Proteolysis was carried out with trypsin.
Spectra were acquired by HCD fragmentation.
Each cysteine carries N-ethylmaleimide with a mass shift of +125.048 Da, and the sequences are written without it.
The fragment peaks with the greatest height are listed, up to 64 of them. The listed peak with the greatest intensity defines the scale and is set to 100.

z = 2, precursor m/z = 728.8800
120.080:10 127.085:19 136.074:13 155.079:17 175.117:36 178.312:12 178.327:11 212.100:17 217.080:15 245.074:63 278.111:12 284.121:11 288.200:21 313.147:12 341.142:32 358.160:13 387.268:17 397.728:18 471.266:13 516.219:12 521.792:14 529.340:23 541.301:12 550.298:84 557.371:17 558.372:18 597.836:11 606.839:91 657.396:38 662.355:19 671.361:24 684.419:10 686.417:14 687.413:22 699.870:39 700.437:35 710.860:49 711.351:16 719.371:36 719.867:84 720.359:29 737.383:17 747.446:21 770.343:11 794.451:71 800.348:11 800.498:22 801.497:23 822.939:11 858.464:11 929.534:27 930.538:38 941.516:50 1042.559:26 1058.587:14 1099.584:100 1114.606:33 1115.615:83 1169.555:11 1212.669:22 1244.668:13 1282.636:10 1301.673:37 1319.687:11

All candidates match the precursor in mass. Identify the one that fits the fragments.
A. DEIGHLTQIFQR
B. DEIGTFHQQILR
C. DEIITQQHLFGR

Pick B, DEIGTFHQQILR.

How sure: 0.99
Interpreted peaks:
- y1, 175.117
- y2, 288.200
- y4, 529.340
- y5, 657.396
- y6, 794.451
- y6++, 397.728
- y7, 941.516
- y7++, 471.266
- y8, 1042.559
- y8++, 521.792
- y9, 1099.584
- y9++, 550.298
- y10, 1212.669
- y10++, 606.839
- y11++, 671.361
- b2, 245.074
- b3, 358.160
- b5, 516.219
- b7, 800.348
- b10, 1169.555
- b11, 1282.636
- y9-H2O++, 541.301
- y10-H2O++, 597.836
- y11-H2O++, 662.355
- a2, 217.080
- p-H2O++, 719.867
- p-NH3++, 720.359
- F immonium, 120.080